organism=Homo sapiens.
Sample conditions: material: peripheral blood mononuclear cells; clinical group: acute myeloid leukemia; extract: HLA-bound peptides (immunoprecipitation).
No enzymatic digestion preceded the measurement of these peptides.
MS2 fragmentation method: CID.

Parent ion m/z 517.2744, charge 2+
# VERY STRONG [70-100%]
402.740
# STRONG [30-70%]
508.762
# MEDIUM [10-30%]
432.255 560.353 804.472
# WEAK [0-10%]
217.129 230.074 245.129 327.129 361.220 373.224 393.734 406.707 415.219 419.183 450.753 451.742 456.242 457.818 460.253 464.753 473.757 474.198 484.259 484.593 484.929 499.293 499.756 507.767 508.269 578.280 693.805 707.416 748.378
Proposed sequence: NDPFKARVS
Chance of being right: 99%
Elemental formula: C45H72N14O14
Precursor error: -1.0 ppm
Share of listed intensity explained: 88%
Bonds covered: 8 of 8
Observed mass: 1032.534 Da
Peak annotations: 230.074 = b2 | 245.129 = PF internal | 327.129 = b3 | 361.220 = y3 | 373.224 = PFK internal | 393.734 = y7-H2O^2 | 402.740 = y7^2 | 406.707 = b7-NH3^2 | 415.219 = b7^2 | 432.255 = y4 | 451.742 = y8-NH3^2 | 456.242 = b8-NH3^2 | 460.253 = y8^2 | 464.753 = b8^2 | 474.198 = b4 | 508.269 = parent-H2O^2 | 508.762 = parent-NH3^2 | 560.353 = y5 | 707.416 = y6 | 804.472 = y7